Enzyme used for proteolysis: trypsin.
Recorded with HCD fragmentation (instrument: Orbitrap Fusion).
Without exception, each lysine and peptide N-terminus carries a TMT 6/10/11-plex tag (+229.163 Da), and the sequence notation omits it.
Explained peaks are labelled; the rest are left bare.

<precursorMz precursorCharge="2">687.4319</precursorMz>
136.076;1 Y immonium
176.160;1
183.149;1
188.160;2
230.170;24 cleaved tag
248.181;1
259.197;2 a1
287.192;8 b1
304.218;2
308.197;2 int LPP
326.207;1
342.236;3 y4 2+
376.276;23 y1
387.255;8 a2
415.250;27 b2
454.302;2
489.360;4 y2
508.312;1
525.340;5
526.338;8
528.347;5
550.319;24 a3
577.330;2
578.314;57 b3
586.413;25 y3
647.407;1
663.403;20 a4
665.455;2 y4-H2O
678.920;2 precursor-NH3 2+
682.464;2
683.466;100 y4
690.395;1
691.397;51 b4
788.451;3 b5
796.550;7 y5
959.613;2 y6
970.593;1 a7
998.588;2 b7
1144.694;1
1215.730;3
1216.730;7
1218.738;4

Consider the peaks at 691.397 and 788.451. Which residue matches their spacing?
The gap amounts to 97.054; the matching residue is proline (P) at residue mass 97.053.

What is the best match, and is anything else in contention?
GQYLPPIK [0.99]

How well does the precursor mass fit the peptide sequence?
That is an error of +0.6 ppm, since the calculated m/z is 687.4315.

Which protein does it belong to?
CD109 antigen (Tep2, Q9NFV7), residues 296 to 303 (shared; other genes: 1).

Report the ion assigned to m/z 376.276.
It is y1 at m/z 376.276: the last residue (K), charge 1+.